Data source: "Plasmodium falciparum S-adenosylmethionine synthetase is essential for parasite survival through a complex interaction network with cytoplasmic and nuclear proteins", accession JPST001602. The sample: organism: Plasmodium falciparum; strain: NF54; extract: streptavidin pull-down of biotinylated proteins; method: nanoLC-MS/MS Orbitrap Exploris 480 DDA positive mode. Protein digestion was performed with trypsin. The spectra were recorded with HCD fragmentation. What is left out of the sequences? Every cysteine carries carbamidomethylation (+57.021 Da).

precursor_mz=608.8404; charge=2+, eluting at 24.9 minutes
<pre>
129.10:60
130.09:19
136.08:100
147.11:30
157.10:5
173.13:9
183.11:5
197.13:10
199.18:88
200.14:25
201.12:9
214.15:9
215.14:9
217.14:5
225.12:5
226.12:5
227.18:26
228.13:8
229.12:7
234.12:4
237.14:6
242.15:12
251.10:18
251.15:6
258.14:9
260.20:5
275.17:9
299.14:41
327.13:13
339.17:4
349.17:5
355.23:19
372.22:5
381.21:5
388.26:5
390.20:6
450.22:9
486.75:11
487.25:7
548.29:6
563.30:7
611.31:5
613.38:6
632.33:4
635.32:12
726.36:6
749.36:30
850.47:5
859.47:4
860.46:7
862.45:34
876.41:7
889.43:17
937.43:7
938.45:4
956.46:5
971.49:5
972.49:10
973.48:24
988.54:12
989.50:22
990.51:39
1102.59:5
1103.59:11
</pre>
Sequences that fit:
1) IIQINSCLQK | 99%
PTMs: only the fixed ones; Chemical formula: C52H93N15O16S; Theoretical neutral mass: 1215.6645 Da; Bonds covered: 9 of 9; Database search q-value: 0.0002; Order not shown by the fragments: none
Peaks accounted for:
<pre>
129.10:60 <y1-H2O>
130.09:19 <y1-NH3>
136.08:100 <unknown>
147.11:30 <y1>
157.10:5 <unknown>
173.13:9 <unknown>
183.11:5 <unknown>
197.13:10 <unknown>
199.18:88 <a2>
200.14:25 <internal IN-CO>
201.12:9 <unknown>
214.15:9 <internal IQ-CO>
215.14:9 <unknown>
217.14:5 <unknown>
225.12:5 <unknown>
226.12:5 <unknown>
227.18:26 <b2>
228.13:8 <internal IN>
229.12:7 <unknown>
234.12:4 <unknown>
237.14:6 <unknown>
242.15:12 <internal IQ>
251.10:18 <unknown>
251.15:6 <unknown>
258.14:9 <y2-NH3>
260.20:5 <unknown>
275.17:9 <y2>
299.14:41 <unknown>
327.13:13 <unknown>
339.17:4 <unknown>
349.17:5 <unknown>
355.23:19 <b3>
372.22:5 <unknown>
381.21:5 <unknown>
388.26:5 <y3>
390.20:6 <unknown>
450.22:9 <unknown>
486.75:11 <y8-H2O^2+>
487.25:7 <y8-NH3^2+>
548.29:6 <y4>
563.30:7 <unknown>
611.31:5 <unknown>
613.38:6 <unknown>
632.33:4 <unknown>
635.32:12 <y5>
726.36:6 <unknown>
749.36:30 <y6>
850.47:5 <unknown>
859.47:4 <unknown>
860.46:7 <unknown>
862.45:34 <y7>
876.41:7 <unknown>
889.43:17 <unknown>
937.43:7 <unknown>
938.45:4 <unknown>
956.46:5 <unknown>
971.49:5 <unknown>
972.49:10 <y8-H2O>
973.48:24 <y8-NH3>
988.54:12 <unknown>
989.50:22 <unknown>
990.51:39 <y8>
1102.59:5 <unknown>
1103.59:11 <y9>
</pre>